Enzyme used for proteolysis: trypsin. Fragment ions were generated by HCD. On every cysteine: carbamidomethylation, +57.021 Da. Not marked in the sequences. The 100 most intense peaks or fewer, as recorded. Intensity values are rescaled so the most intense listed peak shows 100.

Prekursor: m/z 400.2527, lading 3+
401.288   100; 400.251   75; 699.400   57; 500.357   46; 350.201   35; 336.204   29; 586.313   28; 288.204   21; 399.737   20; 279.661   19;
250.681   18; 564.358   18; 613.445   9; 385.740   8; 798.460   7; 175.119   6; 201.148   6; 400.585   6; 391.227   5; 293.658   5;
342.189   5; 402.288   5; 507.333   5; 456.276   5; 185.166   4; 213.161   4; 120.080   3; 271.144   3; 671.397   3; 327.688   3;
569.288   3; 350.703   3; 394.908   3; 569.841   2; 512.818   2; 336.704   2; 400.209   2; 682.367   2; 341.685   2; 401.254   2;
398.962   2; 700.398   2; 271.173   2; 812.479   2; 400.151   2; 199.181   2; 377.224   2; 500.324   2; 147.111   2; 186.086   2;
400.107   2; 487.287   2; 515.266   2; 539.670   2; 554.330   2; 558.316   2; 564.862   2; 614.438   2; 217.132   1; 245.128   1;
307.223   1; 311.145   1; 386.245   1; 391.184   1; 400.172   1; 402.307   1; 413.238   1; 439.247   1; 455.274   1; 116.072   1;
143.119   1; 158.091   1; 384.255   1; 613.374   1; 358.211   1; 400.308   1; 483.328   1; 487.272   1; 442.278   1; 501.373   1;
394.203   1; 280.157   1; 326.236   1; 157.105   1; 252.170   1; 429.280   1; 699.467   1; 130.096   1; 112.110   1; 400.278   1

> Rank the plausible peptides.
ANRPFLVLIR
Match confidence: high, 99%
Competing matches: none in contention

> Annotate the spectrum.
120.080,F immonium
158.091,a2
175.119,y1
185.166,int(LV-CO)
186.086,b2
201.148,y3++
213.161,int(LV)
217.132,int(PF-CO)
245.128,int(PF)
250.681,y4++
271.173,y2-NH3
288.204,y2
293.658,b5++
307.223,y5++
341.685,b6-NH3++
342.189,b3
350.201,b6++
350.703,b6++ 13C
358.211,int(PFL)
384.255,y3-NH3
391.227,b7-NH3++
400.251,prec+++
400.585,prec+++ 13C
429.280,y7++
439.247,b4
456.276,b8++
483.328,y4-NH3
500.357,y4
507.333,y8++
512.818,b9++
558.316,a5
564.358,y9++
564.862,y9++ 13C
569.288,b5-NH3
586.313,b5
613.445,y5
671.397,a6
682.367,b6-NH3
699.400,b6
700.398,b6 13C
798.460,b7

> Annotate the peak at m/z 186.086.
The peak at m/z 186.086 is b2: the first 2 residues (AN), charge 1+.

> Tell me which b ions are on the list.
b2, b3, b4, b5, b6, b7, b8 and b9.

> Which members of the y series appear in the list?
y1, y2, y3, y4, y5, y7, y8 and y9.

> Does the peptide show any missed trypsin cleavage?
Zero.